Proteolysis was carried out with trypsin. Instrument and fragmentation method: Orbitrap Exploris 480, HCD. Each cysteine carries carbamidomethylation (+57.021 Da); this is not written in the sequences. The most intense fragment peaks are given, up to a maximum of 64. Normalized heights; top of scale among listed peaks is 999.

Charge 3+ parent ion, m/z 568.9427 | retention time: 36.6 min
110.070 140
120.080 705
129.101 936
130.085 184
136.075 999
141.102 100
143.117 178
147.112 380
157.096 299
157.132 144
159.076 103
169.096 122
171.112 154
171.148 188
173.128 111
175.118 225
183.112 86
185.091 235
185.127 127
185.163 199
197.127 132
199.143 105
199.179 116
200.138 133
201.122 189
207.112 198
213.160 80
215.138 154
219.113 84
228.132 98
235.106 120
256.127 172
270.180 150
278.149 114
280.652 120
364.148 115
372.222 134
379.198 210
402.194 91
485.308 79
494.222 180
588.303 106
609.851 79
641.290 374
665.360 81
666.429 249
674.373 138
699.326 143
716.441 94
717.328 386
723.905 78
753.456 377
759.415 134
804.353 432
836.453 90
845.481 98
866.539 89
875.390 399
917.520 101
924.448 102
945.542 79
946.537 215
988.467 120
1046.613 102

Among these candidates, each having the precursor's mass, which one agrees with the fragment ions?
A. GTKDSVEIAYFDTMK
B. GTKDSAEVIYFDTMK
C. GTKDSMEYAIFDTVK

Choice A, GTKDSVEIAYFDTMK. Series b and y, matched ions: 11 for A, 8 for B and 3 for C.

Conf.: firm, 99%
Labelled peaks: 120.08 -> imm F, 129.10 -> y1-H2O, 130.09 -> y1-NH3, 136.08 -> imm Y, 147.11 -> y1, 159.08 -> b2, 278.15 -> y2, 364.15 -> int(FDT), 379.20 -> y3, 402.19 -> b4, 494.22 -> y4, 641.29 -> y5, 699.33 -> b7-H2O, 717.33 -> b7, 804.35 -> y6, 875.39 -> y7, 988.47 -> y8